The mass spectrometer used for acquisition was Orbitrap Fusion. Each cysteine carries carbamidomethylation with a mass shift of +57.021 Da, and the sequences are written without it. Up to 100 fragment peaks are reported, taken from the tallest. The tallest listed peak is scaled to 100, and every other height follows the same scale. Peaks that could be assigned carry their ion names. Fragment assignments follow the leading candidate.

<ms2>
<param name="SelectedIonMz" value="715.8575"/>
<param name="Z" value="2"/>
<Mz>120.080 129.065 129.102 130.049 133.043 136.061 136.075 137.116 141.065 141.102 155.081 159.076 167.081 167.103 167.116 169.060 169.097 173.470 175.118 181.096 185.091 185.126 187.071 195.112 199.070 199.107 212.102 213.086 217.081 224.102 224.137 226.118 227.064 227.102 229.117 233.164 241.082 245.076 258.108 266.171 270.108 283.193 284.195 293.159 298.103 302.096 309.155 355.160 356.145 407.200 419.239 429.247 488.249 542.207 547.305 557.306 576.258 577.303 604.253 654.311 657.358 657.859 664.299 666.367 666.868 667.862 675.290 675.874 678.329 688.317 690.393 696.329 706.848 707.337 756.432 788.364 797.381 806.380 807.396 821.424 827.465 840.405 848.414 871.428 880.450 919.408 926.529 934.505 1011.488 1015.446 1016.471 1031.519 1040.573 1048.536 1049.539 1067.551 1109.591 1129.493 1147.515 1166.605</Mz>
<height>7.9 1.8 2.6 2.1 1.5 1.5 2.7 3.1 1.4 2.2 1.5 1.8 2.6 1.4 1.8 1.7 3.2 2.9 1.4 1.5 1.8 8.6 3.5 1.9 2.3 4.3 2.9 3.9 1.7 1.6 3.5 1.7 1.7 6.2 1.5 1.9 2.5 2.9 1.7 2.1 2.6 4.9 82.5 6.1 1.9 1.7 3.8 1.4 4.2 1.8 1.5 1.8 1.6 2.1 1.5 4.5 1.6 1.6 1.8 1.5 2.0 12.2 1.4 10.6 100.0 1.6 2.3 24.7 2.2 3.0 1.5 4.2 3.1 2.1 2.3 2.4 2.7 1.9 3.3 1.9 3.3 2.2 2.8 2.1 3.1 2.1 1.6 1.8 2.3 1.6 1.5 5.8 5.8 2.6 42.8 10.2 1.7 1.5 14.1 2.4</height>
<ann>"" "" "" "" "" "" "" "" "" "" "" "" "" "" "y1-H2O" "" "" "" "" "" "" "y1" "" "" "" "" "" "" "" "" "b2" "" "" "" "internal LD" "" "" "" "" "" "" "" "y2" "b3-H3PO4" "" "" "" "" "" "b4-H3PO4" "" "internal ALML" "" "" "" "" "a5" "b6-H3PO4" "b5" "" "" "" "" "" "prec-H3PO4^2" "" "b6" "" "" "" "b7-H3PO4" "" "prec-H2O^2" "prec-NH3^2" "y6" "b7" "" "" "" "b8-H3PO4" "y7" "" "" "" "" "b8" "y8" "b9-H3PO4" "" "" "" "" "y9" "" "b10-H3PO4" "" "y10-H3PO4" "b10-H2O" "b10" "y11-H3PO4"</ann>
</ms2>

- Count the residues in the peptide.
  A total of 12 residues.

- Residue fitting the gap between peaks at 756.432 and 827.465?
  That is a gap of 71.033, so it matches alanine (A) (residue mass 71.037).

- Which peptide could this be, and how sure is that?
  1. R(+10.01)GS(+79.97)NVALMLDVR(+10.01) - 99%

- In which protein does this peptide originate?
  Tyrosine-protein phosphatase non-receptor type 7 (PTPN7, P35236), residues 42 to 53.